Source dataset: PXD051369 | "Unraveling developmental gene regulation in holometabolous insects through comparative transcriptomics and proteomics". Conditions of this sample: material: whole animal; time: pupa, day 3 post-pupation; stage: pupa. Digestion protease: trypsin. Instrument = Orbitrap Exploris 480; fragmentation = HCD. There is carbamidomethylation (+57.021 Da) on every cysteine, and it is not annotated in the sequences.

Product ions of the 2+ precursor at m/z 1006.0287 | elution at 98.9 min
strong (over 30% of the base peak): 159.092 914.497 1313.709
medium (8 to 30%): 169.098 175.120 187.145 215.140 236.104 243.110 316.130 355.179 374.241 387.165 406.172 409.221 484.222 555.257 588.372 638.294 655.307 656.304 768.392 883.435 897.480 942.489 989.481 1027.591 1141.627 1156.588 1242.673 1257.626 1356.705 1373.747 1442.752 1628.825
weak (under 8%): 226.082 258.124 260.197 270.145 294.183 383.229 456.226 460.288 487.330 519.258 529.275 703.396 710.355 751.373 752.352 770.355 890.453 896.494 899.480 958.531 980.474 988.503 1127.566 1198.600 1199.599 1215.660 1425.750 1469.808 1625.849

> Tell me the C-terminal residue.
K, lysine.

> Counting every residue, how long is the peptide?
18 residues in total.

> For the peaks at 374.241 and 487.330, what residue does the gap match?
A gap of 113.089 fits leucine or isoleucine (L/I), residue mass 113.084.

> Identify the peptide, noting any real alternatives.
LTPAWEATNLPNDTLNLK, confident

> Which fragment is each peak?
y(8) 914.50, Imm-W 159.09, y(12) 1313.71, internal PAWE 484.22, internal PA 169.10, y(11) 1242.67, internal PAW 355.18, y(10) 1141.63, y(13) 1442.75, a(2) 187.15, y(9) 1027.59, y(5) 588.37, y(3) 374.24, internal PAWEA 555.26, internal WE 316.13, y(8)-17 897.48, y(14) 1628.83, b(2) 215.14, internal AWE 387.17, internal PAWEAT 656.30, internal PNDTLN 655.31, internal TPAW 456.23, y(4) 487.33, b(3)-18 294.18, y(2) 260.20, b(7)-18 751.37, y(8)-18 896.49, y(16)-17^2+ 890.45, internal TPA 270.15, y(6) 703.40, b(4) 383.23, internal AW 258.12

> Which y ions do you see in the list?
y2, y3, y4, y5, y6, y8, y9, y10, y11, y12, y13 and y14.

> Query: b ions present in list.
b2 and b4.